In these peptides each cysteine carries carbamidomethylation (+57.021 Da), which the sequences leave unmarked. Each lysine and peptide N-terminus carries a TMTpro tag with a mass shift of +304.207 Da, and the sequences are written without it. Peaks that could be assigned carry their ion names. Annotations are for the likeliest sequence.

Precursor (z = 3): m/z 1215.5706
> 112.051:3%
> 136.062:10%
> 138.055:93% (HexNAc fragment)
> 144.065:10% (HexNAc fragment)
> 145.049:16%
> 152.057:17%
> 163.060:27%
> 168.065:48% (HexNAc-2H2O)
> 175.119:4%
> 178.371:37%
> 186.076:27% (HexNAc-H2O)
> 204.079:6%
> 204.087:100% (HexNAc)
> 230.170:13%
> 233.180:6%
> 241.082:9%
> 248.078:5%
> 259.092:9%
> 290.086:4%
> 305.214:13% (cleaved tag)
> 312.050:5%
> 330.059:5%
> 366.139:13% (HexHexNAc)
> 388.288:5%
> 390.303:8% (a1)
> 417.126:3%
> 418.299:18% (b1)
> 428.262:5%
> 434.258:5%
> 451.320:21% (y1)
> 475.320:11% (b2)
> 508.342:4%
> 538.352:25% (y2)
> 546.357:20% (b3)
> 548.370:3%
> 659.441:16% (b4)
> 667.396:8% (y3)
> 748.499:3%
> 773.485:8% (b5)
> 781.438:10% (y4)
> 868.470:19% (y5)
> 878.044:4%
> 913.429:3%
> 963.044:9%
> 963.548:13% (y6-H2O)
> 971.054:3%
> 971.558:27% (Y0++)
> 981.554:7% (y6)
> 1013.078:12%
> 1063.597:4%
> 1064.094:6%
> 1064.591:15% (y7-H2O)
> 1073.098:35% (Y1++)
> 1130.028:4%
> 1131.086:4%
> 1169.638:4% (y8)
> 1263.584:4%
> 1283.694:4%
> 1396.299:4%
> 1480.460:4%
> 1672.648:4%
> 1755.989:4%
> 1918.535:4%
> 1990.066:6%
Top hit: LGAINSTLSNESK + an N-glycan of composition HexNAc2Hex8 (+1702.581 Da) (site open) (confidence 90%)

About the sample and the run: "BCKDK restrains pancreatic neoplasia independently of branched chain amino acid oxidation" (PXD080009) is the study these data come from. Species sampled: Mus musculus. The peptides result from digestion with trypsin. Acquired on Orbitrap Fusion Lumos with HCD.